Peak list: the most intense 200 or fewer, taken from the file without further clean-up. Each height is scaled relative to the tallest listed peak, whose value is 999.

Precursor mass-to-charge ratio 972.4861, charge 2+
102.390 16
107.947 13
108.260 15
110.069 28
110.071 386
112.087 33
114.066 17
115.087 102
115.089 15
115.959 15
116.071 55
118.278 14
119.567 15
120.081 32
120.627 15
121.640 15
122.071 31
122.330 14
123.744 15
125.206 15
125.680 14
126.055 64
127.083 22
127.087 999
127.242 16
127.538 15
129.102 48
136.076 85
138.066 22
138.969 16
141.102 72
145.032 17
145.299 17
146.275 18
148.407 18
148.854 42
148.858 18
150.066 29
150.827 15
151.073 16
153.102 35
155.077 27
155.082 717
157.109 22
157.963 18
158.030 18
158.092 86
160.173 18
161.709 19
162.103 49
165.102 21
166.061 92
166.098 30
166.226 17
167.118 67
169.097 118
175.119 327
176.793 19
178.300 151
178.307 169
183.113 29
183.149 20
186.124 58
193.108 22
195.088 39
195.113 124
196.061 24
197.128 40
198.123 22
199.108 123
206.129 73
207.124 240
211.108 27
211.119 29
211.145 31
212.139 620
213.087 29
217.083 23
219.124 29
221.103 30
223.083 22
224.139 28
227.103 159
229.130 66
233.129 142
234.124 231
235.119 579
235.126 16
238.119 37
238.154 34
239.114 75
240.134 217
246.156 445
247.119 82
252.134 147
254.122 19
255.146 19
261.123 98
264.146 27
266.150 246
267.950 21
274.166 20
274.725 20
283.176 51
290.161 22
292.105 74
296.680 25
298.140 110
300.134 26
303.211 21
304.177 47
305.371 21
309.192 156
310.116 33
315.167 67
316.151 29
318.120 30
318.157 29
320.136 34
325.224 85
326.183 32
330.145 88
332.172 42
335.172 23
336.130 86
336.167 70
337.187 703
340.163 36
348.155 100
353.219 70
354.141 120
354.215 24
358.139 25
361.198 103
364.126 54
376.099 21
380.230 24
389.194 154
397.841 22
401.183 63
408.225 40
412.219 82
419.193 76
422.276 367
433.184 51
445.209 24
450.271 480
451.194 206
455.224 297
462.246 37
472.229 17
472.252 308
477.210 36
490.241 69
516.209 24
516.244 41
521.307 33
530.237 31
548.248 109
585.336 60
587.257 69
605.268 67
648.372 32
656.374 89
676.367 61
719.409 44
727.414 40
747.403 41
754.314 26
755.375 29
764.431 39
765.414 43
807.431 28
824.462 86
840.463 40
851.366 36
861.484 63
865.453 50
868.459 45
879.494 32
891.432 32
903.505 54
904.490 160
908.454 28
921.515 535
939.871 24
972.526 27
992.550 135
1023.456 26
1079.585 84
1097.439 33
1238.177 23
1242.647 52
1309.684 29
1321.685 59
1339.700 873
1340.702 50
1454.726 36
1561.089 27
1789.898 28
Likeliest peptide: GPPHTDPYSAPPAALPEAR - firm
Mods: none | Precursor error: +2.0 ppm | Matched intensity: 69% | Backbone bonds with an ion: 16 of 18 | Neutral mass: 1942.958 Da | Order not fixed by the main ion series: G1-P2, P16-E17
Peak identities: 127.087 a2, 1339.700 y13, 155.082 b2, 337.187 int APPA, 235.119 int PH, 921.515 y9, 450.271 int PPAAL, 246.156 y2, 110.071 immonium H, 175.119 y1, 472.252 y4, 455.224 y4-NH3, 266.150 int APP, 207.124 int PH-CO, 234.124 b3-H2O, 240.134 int PAA, 451.194 int PHTD, 904.490 y9-NH3, 227.103 int PE, 389.194 b4, 252.134 b3, 233.129 int PY-CO, 992.550 y10, 195.113 int PP, 199.108 int PE-CO, 354.141 int HTD, 169.097 int AP, 298.140 int PEA, 548.248 int PPHTD, 361.198 a4, 348.155 int PYS, 261.123 int PY, 656.374 y6, 330.145 int PYS-H2O, 336.130 int HTD-H2O, 824.462 y8, 158.092 y1-NH3, 136.076 immonium Y, 1079.585 y11, 419.193 int PYSA, 239.114 int HT, 141.102 int AP-CO, 353.219 int PAAL, 336.167 int PHT, 490.241 b5, 587.257 b6-H2O, 167.118 int PP-CO, 605.268 b6, 229.130 y2-NH3, 585.336 y5, 1321.685 y13-H2O, 903.505 y9-H2O, 1242.647 y12, 1340.702 y13 13C, 332.172 int PPH, 516.244 int PYSAP, 727.414 y7, 462.246 a5, 1454.726 y14, 112.087 immonium R-NH3, 211.145 int LP, 221.103 int HT-H2O, 211.119 int HT-CO, 318.157 int PHT-H2O, 213.087 int DP, 224.139 a3, 1789.898 y17, 807.431 y8-NH3, 1023.456 b10, 217.083 int TD, 157.109 y1-H2O, 183.149 int LP-CO, 472.229 b5-H2O, 235.126 b3-H2O 13C

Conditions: The sample originates from Scylla paramamosain. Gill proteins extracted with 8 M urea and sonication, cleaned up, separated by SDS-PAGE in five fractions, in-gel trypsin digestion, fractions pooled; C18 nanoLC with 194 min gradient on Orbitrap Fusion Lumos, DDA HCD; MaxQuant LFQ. Digestion of the proteins employed trypsin. Peptides were fragmented with HCD and the spectra were recorded on Orbitrap Fusion Lumos.